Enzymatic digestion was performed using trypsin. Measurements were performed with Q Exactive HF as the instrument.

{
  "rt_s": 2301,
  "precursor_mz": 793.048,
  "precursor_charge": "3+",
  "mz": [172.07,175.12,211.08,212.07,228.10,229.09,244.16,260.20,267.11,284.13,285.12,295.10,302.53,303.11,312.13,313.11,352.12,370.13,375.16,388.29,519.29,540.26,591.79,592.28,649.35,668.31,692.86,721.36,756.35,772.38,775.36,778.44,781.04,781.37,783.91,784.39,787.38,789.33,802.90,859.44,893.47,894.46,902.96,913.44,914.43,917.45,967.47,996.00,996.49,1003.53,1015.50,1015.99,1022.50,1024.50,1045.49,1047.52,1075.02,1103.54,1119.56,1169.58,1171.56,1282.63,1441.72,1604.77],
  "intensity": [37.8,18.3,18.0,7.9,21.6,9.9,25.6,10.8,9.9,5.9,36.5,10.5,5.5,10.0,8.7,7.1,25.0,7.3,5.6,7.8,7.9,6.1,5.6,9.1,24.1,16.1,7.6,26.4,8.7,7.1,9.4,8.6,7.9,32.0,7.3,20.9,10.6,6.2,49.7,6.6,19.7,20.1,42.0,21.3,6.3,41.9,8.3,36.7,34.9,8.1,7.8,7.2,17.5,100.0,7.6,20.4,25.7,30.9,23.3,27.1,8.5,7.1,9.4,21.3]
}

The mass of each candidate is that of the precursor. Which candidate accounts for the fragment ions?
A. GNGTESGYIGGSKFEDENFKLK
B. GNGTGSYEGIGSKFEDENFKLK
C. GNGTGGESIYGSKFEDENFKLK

Candidate C: GNGTGGESIYGSKFEDENFKLK. Matched b and y ions: 15 for A, 16 for B and 21 for C.

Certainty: 99%
Ion assignments: 1024.50 (y18^2), 802.90 (y13^2), 902.96 (y15^2), 172.07 (b2), 996.00 (y17^2), 1103.54 (y20^2), 1169.58 (y9), 721.36 (y12^2), 1075.02 (y19^2), 649.35 (y10^2), 1604.77 (y13), 894.46 (y15-NH3^2), 893.47 (y7), 211.08 (b3-H2O), 1022.50 (y8), 260.20 (y2), 787.38 (precursor-NH3^3), 229.09 (b3), 1441.72 (y12), 312.13 (b4-H2O), 778.44 (y6), 967.47 (y16^2), 212.07 (b3-NH3), 1015.50 (y18-H2O^2), 388.29 (y3), 692.86 (y11^2), 370.13 (b5-NH3), 1015.99 (y18-NH3^2), 313.11 (b4-NH3), 859.44 (y14^2)